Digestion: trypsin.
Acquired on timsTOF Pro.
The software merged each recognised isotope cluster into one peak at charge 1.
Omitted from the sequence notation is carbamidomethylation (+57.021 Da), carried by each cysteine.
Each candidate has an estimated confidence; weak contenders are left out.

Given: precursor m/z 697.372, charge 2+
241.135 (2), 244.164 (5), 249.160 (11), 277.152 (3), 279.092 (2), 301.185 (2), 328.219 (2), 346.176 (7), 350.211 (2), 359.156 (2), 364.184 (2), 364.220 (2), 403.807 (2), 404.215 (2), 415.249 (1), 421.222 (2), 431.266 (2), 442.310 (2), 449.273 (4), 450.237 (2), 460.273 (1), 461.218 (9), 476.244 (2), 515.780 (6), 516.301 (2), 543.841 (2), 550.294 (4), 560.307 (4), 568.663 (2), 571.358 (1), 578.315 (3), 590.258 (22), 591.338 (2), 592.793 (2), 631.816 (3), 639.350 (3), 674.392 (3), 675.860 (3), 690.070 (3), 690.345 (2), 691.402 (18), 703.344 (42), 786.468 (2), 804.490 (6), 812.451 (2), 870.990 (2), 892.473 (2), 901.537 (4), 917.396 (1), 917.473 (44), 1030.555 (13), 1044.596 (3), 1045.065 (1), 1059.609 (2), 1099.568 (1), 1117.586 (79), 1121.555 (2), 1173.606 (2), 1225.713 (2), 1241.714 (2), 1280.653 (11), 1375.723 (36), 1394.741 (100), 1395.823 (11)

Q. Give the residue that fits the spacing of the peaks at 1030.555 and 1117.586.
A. A residue mass of 87.032, that of serine (S), matches the observed gap of 87.031.

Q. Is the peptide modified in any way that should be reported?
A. Yes, specifically hydroxyisobutyrylation on K5.

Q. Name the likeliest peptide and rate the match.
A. IYSLK[+86.0368]IECGPK (strong, 90%)

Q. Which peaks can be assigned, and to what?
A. 244.16 (y2); 301.19 (y3); 461.22 (y4); 590.26 (y5); 703.34 (y6); 917.47 (y7); 1030.56 (y8); 515.78 (y8^2); 1117.59 (y9); 1280.65 (y10); 277.15 (b2); 364.18 (b3); 691.40 (b5); 804.49 (b6); 450.24 (y7-18^2); 1099.57 (y9-18); 550.29 (y9-18^2); 631.82 (y10-18^2); 346.18 (b3-18); 786.47 (b6-18); 249.16 (a2); 328.22 (LK[+86.0368] internal); 578.32 (YSLK[+86.0368] internal)

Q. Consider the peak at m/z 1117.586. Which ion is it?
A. The ion observed at m/z 1117.586 is y9. It represents the last 9 residues (SLKIECGPK), charge 1+.

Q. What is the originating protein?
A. Ubiquitin-conjugating enzyme E2 variant 1 (Ube2v1, Q9CZY3), residues 64 to 74 (other genes whose proteins hold it: 1).

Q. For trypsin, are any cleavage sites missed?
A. No, none.

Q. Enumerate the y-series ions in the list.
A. y2, y3, y4, y5, y6, y7, y8, y9 and y10.